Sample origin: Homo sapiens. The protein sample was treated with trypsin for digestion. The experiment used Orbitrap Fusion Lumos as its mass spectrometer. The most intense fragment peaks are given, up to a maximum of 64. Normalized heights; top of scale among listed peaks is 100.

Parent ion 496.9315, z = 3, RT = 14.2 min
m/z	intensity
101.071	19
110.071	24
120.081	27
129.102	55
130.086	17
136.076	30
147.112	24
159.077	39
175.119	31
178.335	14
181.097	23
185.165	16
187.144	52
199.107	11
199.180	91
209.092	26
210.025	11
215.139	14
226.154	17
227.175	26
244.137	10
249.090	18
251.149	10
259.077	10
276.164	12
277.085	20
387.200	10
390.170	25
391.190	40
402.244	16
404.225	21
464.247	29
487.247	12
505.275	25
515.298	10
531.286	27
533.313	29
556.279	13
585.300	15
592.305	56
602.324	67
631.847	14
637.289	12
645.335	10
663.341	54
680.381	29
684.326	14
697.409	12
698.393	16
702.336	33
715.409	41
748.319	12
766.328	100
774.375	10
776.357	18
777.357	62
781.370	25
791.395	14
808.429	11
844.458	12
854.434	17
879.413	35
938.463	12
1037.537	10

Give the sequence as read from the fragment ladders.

Taking the precursor at m/z 496.9315 with its charge of 3+, we get a neutral mass of 1487.773 Da.

y series, C-terminal end first, starting from the mass of water plus a proton (19.018):
y1 175.119: +156.101 = R
y2 276.164: +101.045 = T
y3 404.225: +128.061 = Q
y4 505.275: +101.050 = T
y5 592.305: +87.030 = S
y6 663.341: +71.036 = A
y7 791.395: +128.054 = Q
y8 938.463: +147.068 = F
y9 1037.537: +99.074 = V
Subtracting the last y ion from MH+: 451.24 = a gap that this step does not resolve

That gives [451.24 Da]VFQASTQTR; these steps do not settle the rest.

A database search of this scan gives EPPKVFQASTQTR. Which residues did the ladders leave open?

EPPK accounts for the 451.24 gap (calc. 451.243).
The peptide's calculated mass is 1487.773 Da.

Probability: 99%
Matched peaks:
101.071  imm(Q)
120.081  imm(F)
175.119  y1
199.107  a2
209.092  b2-H2O
244.137  y4-H2O++
276.164  y2
387.200  y3-NH3
404.225  y3
505.275  y4
533.313  b5-H2O
592.305  y5
631.847  y11++
645.335  y6-H2O
663.341  y6
680.381  y12++
698.393  b6
774.375  y7-NH3
791.395  y7
808.429  b7-H2O
938.463  y8
1037.537  y9